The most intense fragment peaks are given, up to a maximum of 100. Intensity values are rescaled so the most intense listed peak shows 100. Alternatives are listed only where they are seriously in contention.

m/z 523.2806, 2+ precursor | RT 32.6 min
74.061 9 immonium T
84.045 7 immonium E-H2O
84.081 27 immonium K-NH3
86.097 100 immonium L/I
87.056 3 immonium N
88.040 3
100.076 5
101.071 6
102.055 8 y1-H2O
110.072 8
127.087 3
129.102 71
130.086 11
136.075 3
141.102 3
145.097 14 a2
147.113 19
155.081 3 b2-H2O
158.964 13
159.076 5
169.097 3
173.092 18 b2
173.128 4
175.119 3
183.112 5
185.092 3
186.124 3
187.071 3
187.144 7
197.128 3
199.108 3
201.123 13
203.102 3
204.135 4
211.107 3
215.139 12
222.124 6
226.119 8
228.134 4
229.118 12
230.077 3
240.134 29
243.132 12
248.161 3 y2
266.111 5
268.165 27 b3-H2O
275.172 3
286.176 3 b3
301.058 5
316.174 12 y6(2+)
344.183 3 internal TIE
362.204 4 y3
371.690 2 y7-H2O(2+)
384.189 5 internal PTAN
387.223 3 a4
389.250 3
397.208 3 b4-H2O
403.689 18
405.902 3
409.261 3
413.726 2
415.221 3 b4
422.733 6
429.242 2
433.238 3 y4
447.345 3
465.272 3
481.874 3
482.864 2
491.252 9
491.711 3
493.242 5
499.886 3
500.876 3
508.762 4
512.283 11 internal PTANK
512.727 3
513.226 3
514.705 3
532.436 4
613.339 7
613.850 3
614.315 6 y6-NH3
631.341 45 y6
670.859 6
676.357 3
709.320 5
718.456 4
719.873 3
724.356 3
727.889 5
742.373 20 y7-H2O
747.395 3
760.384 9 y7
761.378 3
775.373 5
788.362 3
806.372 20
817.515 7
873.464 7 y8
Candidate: ATIEPTANKT
Reliability: 99%
Calculated monoisotopic mass: 1044.5451 Da
Precursor error: +1.4 ppm
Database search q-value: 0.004
Specificity: one end was not made by the enzyme
Order taken from the database: A1-T2, P5-T6, K9-T10

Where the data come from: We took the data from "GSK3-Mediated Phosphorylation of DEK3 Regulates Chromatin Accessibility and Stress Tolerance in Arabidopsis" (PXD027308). Sample source (organism): Arabidopsis thaliana. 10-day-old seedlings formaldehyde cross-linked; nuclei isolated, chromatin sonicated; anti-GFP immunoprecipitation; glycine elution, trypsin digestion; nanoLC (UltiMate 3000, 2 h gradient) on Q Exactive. Recorded for this sample: material: seedling nuclei; time: 10 days old; genotype: DEK3 T313D-GFP (phospho-mimic); treatment: GFP immunoprecipitation; extract: anti-GFP pull-down of cross-linked nuclear extract. Proteins were subjected to digestion with trypsin. The measurements used Q Exactive as the mass spectrometer and HCD for fragmentation.